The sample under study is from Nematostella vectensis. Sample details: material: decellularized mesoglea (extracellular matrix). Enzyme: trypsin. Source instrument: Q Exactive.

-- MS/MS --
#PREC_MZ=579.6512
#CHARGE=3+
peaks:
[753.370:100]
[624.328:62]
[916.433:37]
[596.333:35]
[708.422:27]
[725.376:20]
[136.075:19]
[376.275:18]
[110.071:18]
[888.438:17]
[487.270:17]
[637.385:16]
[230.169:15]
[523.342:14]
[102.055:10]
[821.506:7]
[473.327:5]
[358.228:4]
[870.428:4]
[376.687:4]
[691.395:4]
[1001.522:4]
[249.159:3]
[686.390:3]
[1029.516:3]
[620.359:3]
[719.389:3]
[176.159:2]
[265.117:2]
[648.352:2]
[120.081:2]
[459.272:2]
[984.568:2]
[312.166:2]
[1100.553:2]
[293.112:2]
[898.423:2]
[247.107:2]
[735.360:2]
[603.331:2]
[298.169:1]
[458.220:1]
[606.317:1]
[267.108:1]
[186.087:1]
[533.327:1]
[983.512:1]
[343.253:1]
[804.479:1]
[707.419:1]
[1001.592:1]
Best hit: [+229.1629]-QEHEYIANFK[+229.1629] (99%)
Molecular formula: C74[13C]8H123N17[15N]2O22
Precursor mass error: +1.1 ppm
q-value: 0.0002
From protein: Microtubule-associated protein RP/EB family member 1 (NEMVEDRAFT_v1g196354, A7RFB4)
Location: 67-76
Protein's organism: Nematostella vectensis
Neutral mass: 1735.932 Da
Residues the ladder does not order: none
Peak identities: imm E at 102.055; imm H at 110.071; imm F at 120.081; imm Y at 136.075; AN internal at 186.087; cleaved tag at 230.169; EY-28 internal at 265.117; EH internal at 267.108; EY internal at 293.112; b1 at 358.228; y1 at 376.275; a2 at 459.272; b2 at 487.270; y2 at 523.342; a3 at 596.333; b3-18 at 606.317; y3-17 at 620.359; b3 at 624.328; y3 at 637.385; y4-17 at 691.395; y4 at 708.422; a4 at 725.376; b4-18 at 735.360; b4 at 753.370; y5-17 at 804.479; y5 at 821.506; a5 at 888.438; b5-18 at 898.423; b5 at 916.433; y6 at 984.568; a6 at 1001.522; b6 at 1029.516; b7 at 1100.553